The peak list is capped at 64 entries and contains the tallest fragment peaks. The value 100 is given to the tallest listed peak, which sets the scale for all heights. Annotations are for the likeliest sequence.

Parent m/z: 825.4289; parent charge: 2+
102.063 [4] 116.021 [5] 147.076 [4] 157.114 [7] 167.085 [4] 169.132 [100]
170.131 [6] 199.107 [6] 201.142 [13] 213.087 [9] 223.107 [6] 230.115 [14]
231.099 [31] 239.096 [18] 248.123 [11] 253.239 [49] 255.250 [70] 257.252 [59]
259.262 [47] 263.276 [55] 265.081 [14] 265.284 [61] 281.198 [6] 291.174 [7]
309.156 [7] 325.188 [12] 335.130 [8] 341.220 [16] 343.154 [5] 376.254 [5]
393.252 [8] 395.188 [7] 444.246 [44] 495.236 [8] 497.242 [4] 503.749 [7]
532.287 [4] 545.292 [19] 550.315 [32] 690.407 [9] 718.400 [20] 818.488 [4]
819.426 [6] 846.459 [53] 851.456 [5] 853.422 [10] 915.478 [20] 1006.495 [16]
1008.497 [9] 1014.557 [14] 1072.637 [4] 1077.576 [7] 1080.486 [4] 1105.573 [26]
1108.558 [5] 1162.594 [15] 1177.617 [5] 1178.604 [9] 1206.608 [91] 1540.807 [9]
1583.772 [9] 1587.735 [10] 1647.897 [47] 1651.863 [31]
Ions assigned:
1206.608 → b9
846.459 → b6
444.246 → y4
550.315 → b3
231.099 → y2-NH3
1105.573 → b8
718.400 → b5
545.292 → y5
1006.495 → b7
230.115 → y2-H2O
325.188 → int. PVQ
248.123 → y2
690.407 → a5
376.254 → b1
Suggested sequence: (tmtpro)-ASSPAQC(cam)VTPVQT (99%)
Precursor neutral mass: 1648.843 Da; Peptide ends: one end was not made by the enzyme; Residues whose order the peaks leave open: P4-A5, P10-V11, Q12-T13

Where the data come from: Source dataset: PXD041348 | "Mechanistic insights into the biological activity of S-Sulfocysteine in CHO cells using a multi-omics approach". The analysed material came from Cricetulus griseus. Sample details: run type: fraction series; strain: CHO-K1 GS; material: cells; extract: tryptic peptides, high pH reversed-phase fraction; fraction: fraction 2. Proteolytic enzyme: trypsin. The measurements were made on timsTOF Pro.